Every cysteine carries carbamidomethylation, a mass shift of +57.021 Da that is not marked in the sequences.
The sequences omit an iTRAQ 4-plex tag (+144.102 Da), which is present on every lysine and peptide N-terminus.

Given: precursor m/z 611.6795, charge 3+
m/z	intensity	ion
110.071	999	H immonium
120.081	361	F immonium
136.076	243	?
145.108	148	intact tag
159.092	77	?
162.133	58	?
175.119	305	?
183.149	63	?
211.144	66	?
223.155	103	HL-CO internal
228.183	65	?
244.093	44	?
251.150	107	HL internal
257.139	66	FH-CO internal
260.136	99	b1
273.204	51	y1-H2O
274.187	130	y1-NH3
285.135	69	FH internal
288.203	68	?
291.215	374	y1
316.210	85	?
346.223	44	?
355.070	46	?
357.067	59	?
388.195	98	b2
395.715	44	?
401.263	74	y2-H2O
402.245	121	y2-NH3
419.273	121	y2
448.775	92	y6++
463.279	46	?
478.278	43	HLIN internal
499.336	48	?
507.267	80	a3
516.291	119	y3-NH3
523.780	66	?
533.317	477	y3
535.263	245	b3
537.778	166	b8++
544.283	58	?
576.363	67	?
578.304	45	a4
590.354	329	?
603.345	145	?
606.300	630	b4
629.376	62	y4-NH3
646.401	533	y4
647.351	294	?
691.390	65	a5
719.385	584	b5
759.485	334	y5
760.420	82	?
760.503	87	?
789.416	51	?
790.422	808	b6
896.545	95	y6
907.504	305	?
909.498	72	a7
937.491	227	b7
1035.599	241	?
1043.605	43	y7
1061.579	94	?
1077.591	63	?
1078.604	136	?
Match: DQFALAFHLINQK, firm, 99%
Modifications: only the fixed ones | Explained intensity: 69% | Bonds covered: 12 of 12 | Neutral mass: 1832.017 Da | Order not fixed by the main ion series: none

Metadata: Species sampled: Mus musculus. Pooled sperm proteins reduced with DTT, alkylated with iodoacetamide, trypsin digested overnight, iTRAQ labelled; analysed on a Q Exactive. Recorded for this sample: material: sperm; itraq mix: Cmtm4 knockout and wild type. Protein digestion was performed with trypsin. Acquired on Q Exactive.